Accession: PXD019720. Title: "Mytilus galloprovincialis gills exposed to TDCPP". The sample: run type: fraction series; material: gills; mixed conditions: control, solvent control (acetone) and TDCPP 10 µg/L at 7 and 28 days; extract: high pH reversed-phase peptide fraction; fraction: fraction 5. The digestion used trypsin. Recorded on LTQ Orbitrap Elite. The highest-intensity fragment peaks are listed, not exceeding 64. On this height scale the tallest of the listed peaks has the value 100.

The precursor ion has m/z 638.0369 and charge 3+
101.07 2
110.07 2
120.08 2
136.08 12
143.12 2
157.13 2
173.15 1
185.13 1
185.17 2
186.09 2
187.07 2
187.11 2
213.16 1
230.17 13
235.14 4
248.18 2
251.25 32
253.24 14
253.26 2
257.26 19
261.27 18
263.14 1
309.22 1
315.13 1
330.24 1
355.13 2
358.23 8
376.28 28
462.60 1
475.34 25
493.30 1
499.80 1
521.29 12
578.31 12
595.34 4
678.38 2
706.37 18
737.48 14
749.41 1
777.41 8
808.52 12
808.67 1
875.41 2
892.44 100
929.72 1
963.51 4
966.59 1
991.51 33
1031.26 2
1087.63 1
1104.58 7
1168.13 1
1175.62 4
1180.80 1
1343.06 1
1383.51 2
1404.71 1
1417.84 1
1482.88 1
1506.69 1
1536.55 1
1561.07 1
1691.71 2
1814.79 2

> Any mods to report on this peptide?
Yes, this peptide carries a TMT 6/10/11-plex tag on the N-terminus and a TMT 6/10/11-plex tag on K13.

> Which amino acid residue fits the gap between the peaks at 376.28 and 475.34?
The residue matching the gap of 99.06 is valine (V), residue mass 99.07.

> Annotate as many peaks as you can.
- y1+, 376.28
- y2+, 475.34
- y4+, 737.48
- y5+, 808.52
- b1+, 358.23
- b2+, 521.29
- b3+, 578.31
- b4+, 706.37
- b5+, 777.41
- b6+, 892.44
- b7+, 991.51
- b8+, 1104.58
- b9+, 1175.62
- b6-NH3+, 875.41
- a1+, 330.24
- a2+, 493.30
- a4+, 678.38
- a5+, 749.41
- a7+, 963.51
- int. LA-CO, 157.13
- int. LA, 185.13
- int. VL-CO, 185.17
- int. GQ, 186.09
- int. AD, 187.07
- int. VL, 213.16
- int. VY-CO, 235.14
- int. VY, 263.14
- int. QAD, 315.13
- imm(Q), 101.07
- imm(Y), 136.08
- whole tag, 230.17

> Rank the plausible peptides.
[+229.1629]-QYGQADVLAVYVK[+229.1629]
Match confidence: firm

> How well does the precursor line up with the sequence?
The mass error is +0.9 ppm, as the calculated m/z is 638.0363.